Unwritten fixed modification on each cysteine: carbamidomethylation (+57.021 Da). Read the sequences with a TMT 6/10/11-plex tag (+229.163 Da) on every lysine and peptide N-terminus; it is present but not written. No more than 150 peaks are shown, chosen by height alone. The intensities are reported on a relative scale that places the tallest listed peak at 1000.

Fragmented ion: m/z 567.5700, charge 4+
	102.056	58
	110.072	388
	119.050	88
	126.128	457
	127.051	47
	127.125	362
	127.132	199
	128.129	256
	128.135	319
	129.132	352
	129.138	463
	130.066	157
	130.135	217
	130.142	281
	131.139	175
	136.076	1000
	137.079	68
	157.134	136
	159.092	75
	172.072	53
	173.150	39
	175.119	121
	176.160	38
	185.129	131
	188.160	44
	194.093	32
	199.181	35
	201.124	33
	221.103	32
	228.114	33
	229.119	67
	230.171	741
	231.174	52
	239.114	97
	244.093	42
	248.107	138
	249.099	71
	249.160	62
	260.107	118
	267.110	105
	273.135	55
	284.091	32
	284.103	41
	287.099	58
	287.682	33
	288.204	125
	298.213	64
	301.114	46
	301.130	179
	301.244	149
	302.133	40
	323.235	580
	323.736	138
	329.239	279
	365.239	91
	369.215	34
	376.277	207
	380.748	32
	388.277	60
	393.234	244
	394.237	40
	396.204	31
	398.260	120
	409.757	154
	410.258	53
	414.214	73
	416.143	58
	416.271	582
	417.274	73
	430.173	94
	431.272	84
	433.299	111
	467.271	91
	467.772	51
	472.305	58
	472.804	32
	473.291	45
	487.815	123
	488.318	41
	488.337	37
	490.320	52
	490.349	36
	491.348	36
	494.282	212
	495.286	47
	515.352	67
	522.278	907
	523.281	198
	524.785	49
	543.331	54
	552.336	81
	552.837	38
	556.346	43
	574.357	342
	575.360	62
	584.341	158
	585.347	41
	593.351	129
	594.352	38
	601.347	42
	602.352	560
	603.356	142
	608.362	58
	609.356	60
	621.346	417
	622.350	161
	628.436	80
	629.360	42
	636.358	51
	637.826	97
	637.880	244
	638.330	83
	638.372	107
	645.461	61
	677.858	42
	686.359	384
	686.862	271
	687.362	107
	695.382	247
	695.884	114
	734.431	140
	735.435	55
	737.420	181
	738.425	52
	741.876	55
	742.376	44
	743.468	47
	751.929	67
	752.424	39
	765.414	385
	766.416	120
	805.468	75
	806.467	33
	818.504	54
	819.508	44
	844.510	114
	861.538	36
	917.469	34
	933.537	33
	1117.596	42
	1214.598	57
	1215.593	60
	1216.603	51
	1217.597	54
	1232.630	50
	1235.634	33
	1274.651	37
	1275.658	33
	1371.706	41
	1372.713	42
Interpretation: VSWYLDGNEITDLRK (99%)
PTMs: only the fixed ones; Formula: C97[13C]8H165N23[15N]2O30; Explained intensity: 56%; Cleavages seen: 12 of 14; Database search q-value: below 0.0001; Protein's organism: Mus musculus; Neutral mass: 2266.251 Da
Assignments: 102.06 = Imm-E, 126.13 = reporter ion, 127.13 = reporter ion, 127.13 = reporter ion, 128.13 = reporter ion, 128.14 = reporter ion, 129.13 = reporter ion, 129.14 = reporter ion, 130.14 = reporter ion, 130.14 = reporter ion, 131.14 = reporter ion, 136.08 = Imm-Y, 137.08 = Imm-Y iso1, 159.09 = Imm-W, 172.07 = internal-GN, 201.12 = internal-LD-CO, 229.12 = internal-LD, 230.17 = intact tag, 231.17 = intact tag iso1, 244.09 = internal-NE, 287.10 = internal-DGN, 301.11 = internal-GNE, 301.24 = a1, 323.24 = y3++, 323.74 = y3++ iso1, 329.24 = b1, 376.28 = y1, 380.75 = y4++, 388.28 = a2, 398.26 = b2-H2O, 416.14 = internal-DGNE, 416.27 = b2, 417.27 = b2 iso1, 431.27 = y5++, 487.82 = y6++, 488.32 = y6++ iso1, 515.35 = y2-NH3, 543.33 = y7-H2O++, 552.34 = y7++, 552.84 = y7++ iso1, 574.36 = a3, 575.36 = a3 iso1, 584.34 = b3-H2O, 585.35 = b3-H2O iso1, 602.35 = b3, 603.36 = b3 iso1, 609.36 = y8++, 628.44 = y3-NH3, 629.36 = y9-NH3++, 645.46 = y3, 695.38 = y10++, 695.88 = y10++ iso1, 737.42 = a4, 738.43 = a4 iso1, 743.47 = y4-NH3, 751.93 = y11++, 752.42 = y11++ iso1, 765.41 = b4, 766.42 = b4 iso1, 844.51 = y5-NH3, 861.54 = y5

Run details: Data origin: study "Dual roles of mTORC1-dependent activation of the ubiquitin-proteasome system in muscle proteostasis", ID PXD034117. Taxon: Mus musculus. Peptides were generated by digestion with trypsin. Mass spectrometer: Q Exactive HF.